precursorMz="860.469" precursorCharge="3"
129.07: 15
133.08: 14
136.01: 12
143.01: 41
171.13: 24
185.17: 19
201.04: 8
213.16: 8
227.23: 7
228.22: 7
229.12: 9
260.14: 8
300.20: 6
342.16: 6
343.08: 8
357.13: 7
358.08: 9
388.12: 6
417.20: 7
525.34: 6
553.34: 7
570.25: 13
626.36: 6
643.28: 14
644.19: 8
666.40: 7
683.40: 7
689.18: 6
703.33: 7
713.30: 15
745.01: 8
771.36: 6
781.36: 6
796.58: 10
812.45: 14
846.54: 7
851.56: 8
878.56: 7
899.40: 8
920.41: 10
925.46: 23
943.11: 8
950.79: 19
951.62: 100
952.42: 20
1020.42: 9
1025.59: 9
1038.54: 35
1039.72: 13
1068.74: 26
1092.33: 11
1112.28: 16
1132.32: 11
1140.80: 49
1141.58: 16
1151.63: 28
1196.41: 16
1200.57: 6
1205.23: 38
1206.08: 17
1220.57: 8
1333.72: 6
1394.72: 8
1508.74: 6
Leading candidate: AVEGSSFPLVALLVRGDHELNEVK [0.90]
Theoretical neutral mass: 2578.3755 Da; Cleavages seen: 8 of 23; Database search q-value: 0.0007; Observed mass: 2578.385 Da; Order not fixed by the main ion series: A1-V2, S6-F7, P8-L9, V10-L13, V14-H18, E19-K24
Ions assigned: y15 2+ at 846.54, y17 2+ at 951.62, y19 2+ at 1068.74, y20 2+ at 1112.28, y21 2+ at 1140.80, y22 2+ at 1205.23, b2 at 171.13, b3 at 300.20, b13 2+ at 643.28, b18 2+ at 925.46, y1-H2O at 129.07, y2-NH3 at 229.12, y3-NH3 at 358.08, y6-H2O at 713.30, y7-NH3 at 851.56, b14-H2O 2+ at 683.40, a2 at 143.01, y10 or y22-H2O 2+ at 1196.41

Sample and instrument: Digestion: trypsin. Instrument: Orbitrap Fusion, HCD. Expect fragment mass errors of up to 0.5 m/z.